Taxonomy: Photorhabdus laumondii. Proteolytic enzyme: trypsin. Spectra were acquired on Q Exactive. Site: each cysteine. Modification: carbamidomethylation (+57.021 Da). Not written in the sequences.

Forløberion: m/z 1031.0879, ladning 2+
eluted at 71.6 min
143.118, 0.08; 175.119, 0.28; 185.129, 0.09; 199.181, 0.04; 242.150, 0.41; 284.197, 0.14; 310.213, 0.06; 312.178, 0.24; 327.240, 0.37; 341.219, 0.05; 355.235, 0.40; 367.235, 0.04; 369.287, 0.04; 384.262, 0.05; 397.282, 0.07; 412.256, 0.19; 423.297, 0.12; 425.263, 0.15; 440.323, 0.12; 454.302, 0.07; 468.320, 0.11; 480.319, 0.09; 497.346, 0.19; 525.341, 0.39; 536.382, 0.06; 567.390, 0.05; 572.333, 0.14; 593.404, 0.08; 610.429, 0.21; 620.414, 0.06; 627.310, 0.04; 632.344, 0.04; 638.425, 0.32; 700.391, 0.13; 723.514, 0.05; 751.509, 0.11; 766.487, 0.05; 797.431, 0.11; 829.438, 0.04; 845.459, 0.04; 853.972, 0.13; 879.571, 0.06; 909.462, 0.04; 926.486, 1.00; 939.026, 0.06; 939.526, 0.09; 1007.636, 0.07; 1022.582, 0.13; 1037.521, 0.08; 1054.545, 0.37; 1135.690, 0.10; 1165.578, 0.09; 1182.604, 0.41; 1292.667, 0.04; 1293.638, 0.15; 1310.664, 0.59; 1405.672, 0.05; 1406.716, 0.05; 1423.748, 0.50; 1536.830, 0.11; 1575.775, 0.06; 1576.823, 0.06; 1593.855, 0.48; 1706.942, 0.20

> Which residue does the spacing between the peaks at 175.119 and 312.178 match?
A residue mass of 137.059, that of histidine (H), matches the observed gap of 137.059.

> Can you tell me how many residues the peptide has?
Number of residues: 18.

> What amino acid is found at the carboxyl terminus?
That is arginine (R).

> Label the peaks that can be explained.
175.12 = y1, 312.18 = y2, 425.26 = y3, 572.33 = y4, 700.39 = y5, 829.44 = y6, 926.49 = y7, 1054.55 = y8, 1182.60 = y9, 1310.66 = y10, 1423.75 = y11, 1536.83 = y12, 1593.86 = y13, 797.43 = y13^2+, 1706.94 = y14, 853.97 = y14^2+, 939.03 = y16^2+, 185.13 = b2, 242.15 = b3, 355.24 = b4, 468.32 = b5, 525.34 = b6, 638.43 = b7, 751.51 = b8, 879.57 = b9, 1007.64 = b10, 1135.69 = b11, 909.46 = y7-NH3, 1037.52 = y8-NH3, 1165.58 = y9-NH3, 1293.64 = y10-NH3, 1406.72 = y11-NH3, 1576.82 = y13-NH3, 845.46 = y14-NH3^2+, 620.41 = b7-H2O, 327.24 = a4, 440.32 = a5, 497.35 = a6, 610.43 = a7, 723.51 = a8, 1022.58 = precursor-NH3^2+, 284.20 = internal GIL, 341.22 = internal GILG, 397.28 = internal ILGL, 412.26 = internal GLLQ, 939.53 = y16^2+ iso1

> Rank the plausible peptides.
LAGILGLLQQQPEQFLHR 99%

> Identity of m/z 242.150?
mz=242.150; ion=b3; description=the first 3 residues (LAG), charge 1+

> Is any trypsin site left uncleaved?
None were missed.

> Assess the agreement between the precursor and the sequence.
The theoretical m/z is 1031.0838, which gives an error of +4.0 ppm.

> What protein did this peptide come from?
Cysteine--tRNA ligase (cysS, Q7N0S5), residues 387 to 404.